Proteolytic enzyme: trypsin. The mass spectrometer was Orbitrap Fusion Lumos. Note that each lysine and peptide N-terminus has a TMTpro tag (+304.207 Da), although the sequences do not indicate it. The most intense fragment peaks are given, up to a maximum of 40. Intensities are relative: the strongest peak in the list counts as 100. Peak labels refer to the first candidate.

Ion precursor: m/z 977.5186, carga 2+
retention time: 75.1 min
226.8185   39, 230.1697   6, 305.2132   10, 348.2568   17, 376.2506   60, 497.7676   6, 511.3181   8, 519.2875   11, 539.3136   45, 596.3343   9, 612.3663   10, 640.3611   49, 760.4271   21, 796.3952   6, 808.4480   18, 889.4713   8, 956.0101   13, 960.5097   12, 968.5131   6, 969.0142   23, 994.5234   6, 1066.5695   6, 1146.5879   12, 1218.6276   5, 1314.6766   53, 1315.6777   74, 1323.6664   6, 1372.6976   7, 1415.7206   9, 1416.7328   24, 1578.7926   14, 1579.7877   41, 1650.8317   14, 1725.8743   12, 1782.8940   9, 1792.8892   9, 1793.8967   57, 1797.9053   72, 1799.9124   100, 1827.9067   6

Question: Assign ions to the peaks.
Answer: y12 isotope 1315.6777 | b1 376.2506 | y12 1314.6766 | b3 640.3611 | b2 539.3136 | prec-NH3 2+ 969.0142 | y7 760.4271 | b5 808.4480 | a1 348.2568 | y14 1578.7926 | y10 1146.5879 | y9 960.5097 | y5 519.2875 | tag ion 305.2132 | a3 612.3663 | y13 1415.7206 | a2 511.3181 | y8 889.4713 | b6 994.5234 | prec-H2O 2+ 968.5131

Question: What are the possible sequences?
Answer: AYTPAWAEQITGVSR, very strong